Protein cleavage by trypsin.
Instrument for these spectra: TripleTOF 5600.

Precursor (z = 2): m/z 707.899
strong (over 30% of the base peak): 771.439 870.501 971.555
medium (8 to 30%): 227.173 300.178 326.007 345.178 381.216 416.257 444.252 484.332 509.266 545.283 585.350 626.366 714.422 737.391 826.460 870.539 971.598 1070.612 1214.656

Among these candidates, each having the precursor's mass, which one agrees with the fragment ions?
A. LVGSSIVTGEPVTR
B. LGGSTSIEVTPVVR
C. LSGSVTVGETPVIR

Option C. How many b and y ions match? 2 for A, 0 for B and 10 for C.

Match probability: 99%
Fragment assignments: {"345.178": "b4", "444.252": "b5", "484.332": "y4", "545.283": "b6", "714.422": "y6", "771.439": "y7", "870.501": "y8", "971.555": "y9", "1070.612": "y10", "1214.656": "y12"}